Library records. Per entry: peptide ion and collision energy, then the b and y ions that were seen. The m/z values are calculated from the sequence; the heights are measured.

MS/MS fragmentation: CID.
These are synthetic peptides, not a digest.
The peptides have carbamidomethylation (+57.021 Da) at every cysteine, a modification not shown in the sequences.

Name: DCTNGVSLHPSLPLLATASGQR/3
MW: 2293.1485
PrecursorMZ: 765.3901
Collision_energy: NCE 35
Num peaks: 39
276.065 7 b2
360.199 19 y3
377.113 3 b3
402.222 2 y8 2+
447.231 39 y4
458.764 3 y9 2+
491.155 3 b4
507.291 25 y10 2+
518.268 32 y5
548.177 5 b5
619.316 49 y6
641.298 12 b12 2+
647.245 17 b6
655.875 19 y13 2+
689.825 2 b13 2+
690.353 54 y7
724.404 24 y14 2+
734.277 7 b7
746.367 19 b14 2+
780.946 8 y15 2+
803.437 63 y8
824.462 100 y16 2+
838.427 39 b16 2+
847.361 5 b8
873.997 12 y17 2+
888.951 27 b17 2+
902.507 39 y18 2+
916.521 12 y9
924.470 25 b18 2+
959.529 59 y19 2+
967.986 14 b19 2+
984.420 10 b9
996.496 3 b20 2+
1010.053 88 y20 2+
1013.574 22 y10
1060.526 5 b21 2+
1126.658 2 y11
1281.589 15 b12
1310.743 3 y13

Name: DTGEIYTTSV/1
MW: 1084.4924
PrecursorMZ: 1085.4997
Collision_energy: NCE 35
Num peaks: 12
403.146 2 b4
407.214 1 y4
516.230 5 b5
570.277 20 y5
679.293 29 b6
683.361 9 y6
780.341 32 b7
812.404 1 y7
869.425 6 y8
881.389 100 b8
968.421 64 b9
970.473 4 y9

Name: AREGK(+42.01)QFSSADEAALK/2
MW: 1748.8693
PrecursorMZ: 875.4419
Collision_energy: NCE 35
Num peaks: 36
260.197 7 y2
331.234 8 y3
357.188 6 b3
402.271 19 y4
402.709 5 y8 2+
414.210 2 b4
473.741 1 b8 2+
517.257 2 b9 2+
519.759 3 y10 2+
531.314 44 y5
584.315 13 b5
610.289 8 b11 2+
646.341 9 y6
674.810 15 b12 2+
710.329 29 b13 2+
712.374 19 b6
717.378 6 y7
745.847 29 b14 2+
761.873 3 y14 2+
802.389 7 b15 2+
804.410 8 y8
839.923 5 y15 2+
859.442 31 b7
891.442 12 y9
946.474 13 b8
1033.506 10 b9
1038.510 13 y10
1104.543 16 b10
1166.569 5 y11
1219.570 100 b11
1348.613 44 b12
1393.696 3 y13
1419.650 30 b13
1490.687 65 b14
1522.738 5 y14
1603.771 45 b15

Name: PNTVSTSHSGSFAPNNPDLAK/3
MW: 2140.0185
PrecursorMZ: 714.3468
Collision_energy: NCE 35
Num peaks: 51
212.103 4 b2
218.150 1 y2
272.160 2 y5 2+
313.151 5 b3
329.182 2 y6 2+
331.234 6 y3
386.203 4 y7 2+
412.219 5 b4
412.698 7 b8 2+
434.730 30 y8 2+
446.261 4 y4
456.215 6 b9 2+
470.248 14 y9 2+
484.725 12 b10 2+
499.251 3 b5
528.241 8 b11 2+
543.314 37 y5
587.299 11 y11 2+
600.299 9 b6
601.775 12 b12 2+
615.809 6 y12 2+
637.294 44 b13 2+
657.357 15 y6
659.325 6 y13 2+
685.820 14 b14 2+
687.331 63 b7
727.855 3 y14 2+
742.842 6 b15 2+
771.400 13 y7
799.863 5 b16 2+
821.895 13 y16 2+
824.390 4 b8
848.390 6 b17 2+
865.411 39 y17 2+
868.452 100 y8
905.903 11 b18 2+
911.422 2 b9
914.945 9 y18 2+
939.489 18 y9
962.445 13 b19 2+
965.469 37 y19 2+
968.443 2 b10
997.964 5 b20 2+
1022.490 11 y20 2+
1055.475 4 b11
1086.558 7 y10
1173.590 2 y11
1202.544 3 b12
1230.611 3 y12
1273.581 9 b13
1317.643 2 y13